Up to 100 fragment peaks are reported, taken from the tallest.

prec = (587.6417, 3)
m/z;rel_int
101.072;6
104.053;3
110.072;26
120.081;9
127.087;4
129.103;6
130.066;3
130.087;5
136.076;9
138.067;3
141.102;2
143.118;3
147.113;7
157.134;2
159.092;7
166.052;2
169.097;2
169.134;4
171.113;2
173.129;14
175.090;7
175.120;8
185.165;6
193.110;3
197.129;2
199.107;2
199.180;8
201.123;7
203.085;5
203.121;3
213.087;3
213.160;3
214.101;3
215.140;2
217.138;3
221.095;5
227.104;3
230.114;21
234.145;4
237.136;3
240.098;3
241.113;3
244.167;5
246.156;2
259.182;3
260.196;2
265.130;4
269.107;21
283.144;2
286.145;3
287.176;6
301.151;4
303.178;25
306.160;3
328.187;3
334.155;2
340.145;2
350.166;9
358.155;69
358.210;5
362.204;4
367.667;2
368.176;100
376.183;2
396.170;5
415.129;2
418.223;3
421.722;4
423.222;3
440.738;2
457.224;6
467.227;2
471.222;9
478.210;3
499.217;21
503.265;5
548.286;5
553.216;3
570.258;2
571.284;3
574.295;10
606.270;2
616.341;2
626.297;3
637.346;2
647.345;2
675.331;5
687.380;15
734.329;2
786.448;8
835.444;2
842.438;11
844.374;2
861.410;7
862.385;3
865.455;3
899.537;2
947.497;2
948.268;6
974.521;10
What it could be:
1) QWYQQQLVLAQEAR | 0.90
Modifications: none
Precursor error: +1.5 ppm
Explained intensity: 12%
Bonds covered: 9 of 13
Protein: Golgin A3 (GOLGA3, A0A8V0ZGC2)
Protein positions: 591-604
Protein's organism: Gallus gallus
Observed mass: 1759.903 Da
Identified fragments: a1 at 101.07, imm. Y at 136.08, imm. W at 159.09, y1 at 175.12, y2 at 246.16, b3 at 478.21, y5 at 574.30, b4 at 606.27, y6 at 687.38, b5 at 734.33, y7 at 786.45, b6-H2O at 844.37, b6 at 862.39, y8 at 899.54

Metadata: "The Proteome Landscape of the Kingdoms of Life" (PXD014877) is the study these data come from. Proteolytic enzyme: trypsin. The instrument was Q Exactive, and the fragmentation method was HCD.